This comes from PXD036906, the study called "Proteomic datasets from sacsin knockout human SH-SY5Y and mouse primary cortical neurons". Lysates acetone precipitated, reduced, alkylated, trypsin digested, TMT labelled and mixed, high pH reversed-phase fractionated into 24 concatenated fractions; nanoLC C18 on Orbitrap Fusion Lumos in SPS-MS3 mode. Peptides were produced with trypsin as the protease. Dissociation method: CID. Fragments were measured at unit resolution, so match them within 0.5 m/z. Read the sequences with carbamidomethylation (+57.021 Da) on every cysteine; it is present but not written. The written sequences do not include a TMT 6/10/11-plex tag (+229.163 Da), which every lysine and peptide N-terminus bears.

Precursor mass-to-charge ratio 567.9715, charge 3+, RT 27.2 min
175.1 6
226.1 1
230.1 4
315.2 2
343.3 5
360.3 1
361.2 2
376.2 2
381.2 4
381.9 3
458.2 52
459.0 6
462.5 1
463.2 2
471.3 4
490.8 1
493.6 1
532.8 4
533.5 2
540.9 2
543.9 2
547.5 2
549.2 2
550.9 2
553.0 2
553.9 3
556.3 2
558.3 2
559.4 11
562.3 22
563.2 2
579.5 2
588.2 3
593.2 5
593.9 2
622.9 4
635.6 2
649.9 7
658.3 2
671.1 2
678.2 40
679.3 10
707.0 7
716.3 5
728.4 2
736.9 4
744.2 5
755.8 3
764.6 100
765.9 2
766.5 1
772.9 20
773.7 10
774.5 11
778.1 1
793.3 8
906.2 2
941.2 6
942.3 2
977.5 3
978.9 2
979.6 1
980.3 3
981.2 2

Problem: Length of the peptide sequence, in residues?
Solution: 12 residues long.

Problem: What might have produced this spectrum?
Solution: NNFRPQQALNDR [very strong, 99%]

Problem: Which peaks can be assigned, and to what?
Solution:
* 764.6 = b_11^2
* 458.2 = b_2
* 562.3 = p-H2O^3
* 707.0 = b_10^2
* 649.9 = b_9^2
* 175.1 = y_1
* 459.0 = b_2 M+1
* 593.2 = b_8^2
* 716.3 = y_6
* 471.3 = y_8^2
* 381.2 = b_4^2
* 622.9 = y_10^2

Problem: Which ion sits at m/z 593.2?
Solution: The signal at m/z 593.2 corresponds to b_8^2, namely the first 8 residues (NNFRPQQA), charge 2+.

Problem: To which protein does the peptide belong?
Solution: Receptor-type tyrosine-protein phosphatase gamma (Ptprg, Q05909), residues 304 to 315.